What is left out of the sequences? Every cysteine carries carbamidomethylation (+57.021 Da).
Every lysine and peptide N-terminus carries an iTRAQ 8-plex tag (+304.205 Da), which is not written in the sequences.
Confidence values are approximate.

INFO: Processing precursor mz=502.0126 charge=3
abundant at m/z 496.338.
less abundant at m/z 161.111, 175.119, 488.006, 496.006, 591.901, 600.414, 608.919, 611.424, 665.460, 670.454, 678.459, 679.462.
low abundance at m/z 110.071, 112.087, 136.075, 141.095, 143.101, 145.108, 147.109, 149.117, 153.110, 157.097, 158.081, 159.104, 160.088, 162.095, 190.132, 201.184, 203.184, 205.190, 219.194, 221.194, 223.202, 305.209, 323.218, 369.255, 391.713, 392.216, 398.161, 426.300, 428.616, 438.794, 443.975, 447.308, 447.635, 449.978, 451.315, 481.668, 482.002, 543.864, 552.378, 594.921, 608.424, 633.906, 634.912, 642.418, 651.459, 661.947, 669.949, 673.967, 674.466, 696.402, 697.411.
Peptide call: KRPLILR, probability 90%
Calculated monoisotopic mass: 1503.0234 Da
Mass error: -5.0 ppm
Share of listed intensity explained: 46%
Cleavages seen: 5 of 6
Protein: 60S ribosomal protein L3 (PHATR_13361, B5Y405)
Location: 333-339
Order not shown by the fragments: P3-L4
Ion assignments:
ion	m/z
immonium R-NH3	112.09
y1	175.12
tag ion	305.21
b1++	369.26
b2-NH3++	438.79
b2++	447.31
prec-H2O+++	496.01
prec-NH3+++	496.34
b4-NH3++	543.86
b4++	552.38
b5-NH3++	600.41
b5++	608.92
y5	611.42
b6++	665.46

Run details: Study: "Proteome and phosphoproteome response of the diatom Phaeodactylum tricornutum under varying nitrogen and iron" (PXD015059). Material from Phaeodactylum tricornutum was analysed. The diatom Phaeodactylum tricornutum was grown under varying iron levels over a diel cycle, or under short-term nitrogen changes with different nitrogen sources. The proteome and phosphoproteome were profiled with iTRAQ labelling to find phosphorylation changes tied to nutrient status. Sample conditions: material: cells. Peptides were generated by digestion with trypsin. The peptides were measured on LTQ Orbitrap Velos.